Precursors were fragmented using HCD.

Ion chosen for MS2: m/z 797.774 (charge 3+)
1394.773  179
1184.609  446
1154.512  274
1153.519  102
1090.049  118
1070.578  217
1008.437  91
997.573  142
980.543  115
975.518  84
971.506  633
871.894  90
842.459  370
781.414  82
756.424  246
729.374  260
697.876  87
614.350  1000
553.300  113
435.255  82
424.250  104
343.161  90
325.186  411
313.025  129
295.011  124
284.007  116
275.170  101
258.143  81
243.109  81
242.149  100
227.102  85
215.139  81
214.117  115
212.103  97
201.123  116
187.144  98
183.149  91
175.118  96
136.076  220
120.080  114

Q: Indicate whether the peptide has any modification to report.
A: Nope.

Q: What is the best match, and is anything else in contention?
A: VTINQSLLQPLNVEIDPEIQK
How sure: 99%

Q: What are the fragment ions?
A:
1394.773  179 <y_12>
1184.609  446 <y_10>
1154.512  274 <?>
1153.519  102 <?>
1090.049  118 <?>
1070.578  217 <y_9>
1008.437  91 <?>
997.573  142 <b_9>
980.543  115 <b_9-NH3>
975.518  84 <?>
971.506  633 <y_8>
871.894  90 <?>
842.459  370 <y_7>
781.414  82 <?>
756.424  246 <b_7>
729.374  260 <y_6>
697.876  87 <y_12++>
614.350  1000 <y_5>
553.300  113 <int PLNVE>
435.255  82 <?>
424.250  104 <?>
343.161  90 <int NVE>
325.186  411 <int PLN>
313.025  129 <?>
295.011  124 <?>
284.007  116 <?>
275.170  101 <y_2>
258.143  81 <y_2-NH3>
243.109  81 <int NQ>
242.149  100 <int LQ>
227.102  85 <int PE>
215.139  81 <int TI>
214.117  115 <int NV>
212.103  97 <?>
201.123  116 <b_2>
187.144  98 <int TI-CO>
183.149  91 <?>
175.118  96 <?>
136.076  220 <?>
120.080  114 <?>

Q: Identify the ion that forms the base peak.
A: The peak at m/z 614.350 is y_5: the last 5 residues (PEIQK), charge 1+.

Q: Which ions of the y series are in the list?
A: y2, y5, y6, y7, y8, y9, y10 and y12.

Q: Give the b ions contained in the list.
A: b2, b7 and b9.

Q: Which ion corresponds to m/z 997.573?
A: The m/z 997.573 peak is b_9, meaning the first 9 residues (VTINQSLLQ), charge 1+.